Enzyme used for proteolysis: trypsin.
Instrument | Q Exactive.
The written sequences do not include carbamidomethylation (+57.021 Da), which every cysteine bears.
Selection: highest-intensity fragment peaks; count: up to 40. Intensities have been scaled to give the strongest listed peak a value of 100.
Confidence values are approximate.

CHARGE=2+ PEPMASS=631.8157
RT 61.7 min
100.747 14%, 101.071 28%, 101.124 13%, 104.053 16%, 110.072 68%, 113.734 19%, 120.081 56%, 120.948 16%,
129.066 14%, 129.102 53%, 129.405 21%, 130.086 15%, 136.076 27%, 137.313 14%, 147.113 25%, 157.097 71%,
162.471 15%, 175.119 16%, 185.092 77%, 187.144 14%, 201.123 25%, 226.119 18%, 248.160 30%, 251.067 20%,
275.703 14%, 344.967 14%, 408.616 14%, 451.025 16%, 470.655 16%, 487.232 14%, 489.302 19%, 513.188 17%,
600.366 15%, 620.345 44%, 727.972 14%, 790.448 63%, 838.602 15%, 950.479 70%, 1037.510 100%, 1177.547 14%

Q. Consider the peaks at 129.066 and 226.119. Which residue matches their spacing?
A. The difference is 97.053, which corresponds to proline (P), residue mass 97.053.

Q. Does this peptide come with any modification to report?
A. No, none.

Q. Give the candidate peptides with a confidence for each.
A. GAPSCGLMAGLTK
Estimated probability: 0.99

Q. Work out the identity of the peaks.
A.
y10	1037.510
y9	950.479
y8	790.448
y1-H2O	129.102
y6	620.345
y2	248.160
a2	101.071
y1	147.113
y5	489.302
b3	226.119
immonium M	104.053
y1-NH3	130.086
b2	129.066

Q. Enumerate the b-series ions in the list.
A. b2 and b3.

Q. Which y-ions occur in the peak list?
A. y1, y2, y5, y6, y8, y9 and y10.